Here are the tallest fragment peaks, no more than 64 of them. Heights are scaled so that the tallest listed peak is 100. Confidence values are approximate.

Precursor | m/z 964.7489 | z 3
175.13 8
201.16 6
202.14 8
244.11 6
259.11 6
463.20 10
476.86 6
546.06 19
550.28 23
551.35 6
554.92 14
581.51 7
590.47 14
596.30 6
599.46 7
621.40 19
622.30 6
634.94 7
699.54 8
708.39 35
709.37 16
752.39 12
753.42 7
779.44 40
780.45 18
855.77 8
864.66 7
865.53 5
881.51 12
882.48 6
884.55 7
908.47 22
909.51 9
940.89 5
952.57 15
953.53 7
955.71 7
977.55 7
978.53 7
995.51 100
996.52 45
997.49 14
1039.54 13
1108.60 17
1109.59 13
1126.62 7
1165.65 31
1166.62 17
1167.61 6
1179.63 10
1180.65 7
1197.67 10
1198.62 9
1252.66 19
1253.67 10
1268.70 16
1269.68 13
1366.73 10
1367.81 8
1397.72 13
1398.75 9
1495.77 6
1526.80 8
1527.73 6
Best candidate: NEGASHGVEASSAAEENSGISEASASC[+57.0215]QR, confident, 99%
Mods: carbamidomethylation on C27 | Molecular formula: C111H178N38O51S | Calculated mass: 2891.2224 Da | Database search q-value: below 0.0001 | Protein match: Proteophosphoglycan PPG1 (PPG1, A0A125YQC7) | Position in protein: 221-249 | Protein's organism: Toxoplasma gondii
Fragment annotation: 175.13 is y1 +R, 463.20 is y3 +C[+57.0215]Q, 550.28 is y4 +S, 621.40 is y5 +A, 708.39 is y6 +S, 779.44 is y7 +A, 908.47 is y8 +E, 995.51 is y9 +S, 1108.60 is y10 +I, 1165.65 is y11 +G, 1252.66 is y12 +S, 1366.73 is y13 +N, 1495.77 is y14 +E, 244.11 is b2 +NE, 596.30 is b6, 752.39 is b8 +GV, 881.51 is b9 +E, 952.57 is b10 +A, 476.86 is b10^2, 1039.54 is b11 +S, 1126.62 is b12 +S, 1197.67 is b13 +A, 599.46 is b13^2, 1268.70 is b14 +A, 634.94 is b14^2, 1397.72 is b15 +E, 699.54 is b15^2, 1526.80 is b16 +E, 864.66 is b18^2 +NS, 977.55 is y9-H2O, 1179.63 is b13-H2O, 554.92 is y10^2 or b12-H2O^2, 551.35 is y4 isotope, 622.30 is y5 isotope, 709.37 is y6 isotope, 753.42 is b8 isotope, 780.45 is y7 isotope, 882.48 is b9 isotope, 909.51 is y8 isotope, 953.53 is b10 isotope, 996.52 is y9 isotope, 1166.62 is y11 isotope, 1198.62 is b13 isotope, 1253.67 is y12 isotope, 1269.68 is b14 isotope, 1367.81 is y13 isotope, 1398.75 is b15 isotope, 1527.73 is b16 isotope

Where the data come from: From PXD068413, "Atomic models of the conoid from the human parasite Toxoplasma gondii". The sample was prepared from Toxoplasma gondii. enzyme=trypsin. The mass spectrometer used for acquisition was Orbitrap Eclipse. Fragment masses are of low resolution, good to about 0.5 m/z.